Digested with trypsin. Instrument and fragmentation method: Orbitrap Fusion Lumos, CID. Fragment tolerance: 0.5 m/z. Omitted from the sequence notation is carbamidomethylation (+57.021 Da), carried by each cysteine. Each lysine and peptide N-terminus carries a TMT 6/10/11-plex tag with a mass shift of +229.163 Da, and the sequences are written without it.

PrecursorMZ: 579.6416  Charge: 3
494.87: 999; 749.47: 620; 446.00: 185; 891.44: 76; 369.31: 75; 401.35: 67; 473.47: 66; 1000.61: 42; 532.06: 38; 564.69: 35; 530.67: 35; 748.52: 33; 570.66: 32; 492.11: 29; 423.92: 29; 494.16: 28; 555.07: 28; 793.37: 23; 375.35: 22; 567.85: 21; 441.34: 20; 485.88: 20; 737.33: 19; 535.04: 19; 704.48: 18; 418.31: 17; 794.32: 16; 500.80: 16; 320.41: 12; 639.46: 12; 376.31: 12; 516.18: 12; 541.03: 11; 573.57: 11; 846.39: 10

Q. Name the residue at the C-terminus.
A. Lysine, written K.

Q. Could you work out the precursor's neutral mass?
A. By the relation M = (m/z − 1.00728) × 3, M is 1735.903 Da.

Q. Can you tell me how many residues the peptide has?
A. Length: 13 residues.

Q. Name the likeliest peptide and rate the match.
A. PGGPPNPPGPS(ph)PK
Probability correct: 99%
Not ruled out: none close

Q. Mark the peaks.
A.
  494.87 y7(2+)
  749.47 b6
  446.00 y7-H3PO4(2+)
  891.44 y6
  369.31 y4(2+)
  473.47 y2
  1000.61 b9
  423.92 b7(2+)
  375.35 b6(2+)
  441.34 b3
  639.46 y4-H3PO4

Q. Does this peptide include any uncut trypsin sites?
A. No missed sites.

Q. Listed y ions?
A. y2, y4, y6 and y7.